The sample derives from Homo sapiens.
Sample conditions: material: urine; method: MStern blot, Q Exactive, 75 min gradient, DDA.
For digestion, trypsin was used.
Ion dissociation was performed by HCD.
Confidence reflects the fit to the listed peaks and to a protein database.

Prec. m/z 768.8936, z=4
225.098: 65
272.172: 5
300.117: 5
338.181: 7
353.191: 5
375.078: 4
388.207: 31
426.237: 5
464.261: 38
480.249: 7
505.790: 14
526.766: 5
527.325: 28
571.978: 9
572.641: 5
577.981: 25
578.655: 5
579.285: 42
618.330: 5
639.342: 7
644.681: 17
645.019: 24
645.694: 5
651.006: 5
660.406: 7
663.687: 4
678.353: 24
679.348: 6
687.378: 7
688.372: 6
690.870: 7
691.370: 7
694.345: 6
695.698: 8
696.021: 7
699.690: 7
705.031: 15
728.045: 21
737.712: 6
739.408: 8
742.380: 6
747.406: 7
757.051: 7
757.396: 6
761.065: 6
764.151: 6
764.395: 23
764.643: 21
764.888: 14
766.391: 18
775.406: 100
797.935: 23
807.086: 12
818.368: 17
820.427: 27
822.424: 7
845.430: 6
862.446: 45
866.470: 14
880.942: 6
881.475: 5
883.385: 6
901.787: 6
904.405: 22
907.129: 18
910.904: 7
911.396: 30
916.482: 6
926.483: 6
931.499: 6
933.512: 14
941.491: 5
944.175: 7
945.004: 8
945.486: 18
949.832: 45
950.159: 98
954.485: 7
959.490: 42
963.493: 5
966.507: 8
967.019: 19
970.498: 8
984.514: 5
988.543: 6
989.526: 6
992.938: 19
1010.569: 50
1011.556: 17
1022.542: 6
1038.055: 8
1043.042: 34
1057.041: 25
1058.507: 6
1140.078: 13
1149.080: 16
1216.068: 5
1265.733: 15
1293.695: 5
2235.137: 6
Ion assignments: [(464.261, "y4+"), (579.285, "y5+"), (678.353, "y6+"), (775.406, "y7+"), (388.207, "y7++"), (862.446, "y8+"), (959.490, "y9+"), (480.249, "y9++"), (907.129, "y22+++"), (949.832, "y23+++"), (225.098, "b2+"), (353.191, "b3+"), (526.766, "b8++"), (926.483, "b14++"), (1057.041, "b16++"), (705.031, "b16+++"), (1149.080, "b18++"), (766.391, "b18+++"), (757.396, "y7-H2O+"), (941.491, "y9-H2O+"), (1140.078, "b18-H2O++"), (764.151, "p-H2O++++"), (764.395, "p-NH3++++"), (764.643, "p-NH3++++ iso1"), (764.888, "p-NH3++++ iso2"), (950.159, "y23+++ iso1")]
Ranked matches:
1) SHKWDRELISERWKNFPSPVDAAFR as its M+1 isotope (highly likely)
Modifications: none
Calculated monoisotopic mass: 3070.5526 Da
Explained intensity: 48%
Cleavages seen: 10 of 24
Source protein: Hemopexin (HPX, P02790)
Measured neutral mass: 3071.545 Da (M+1 peak)
Stretches of unproven order: S1-H2, W4-L8, I9-K14, N15-F16, A22-R25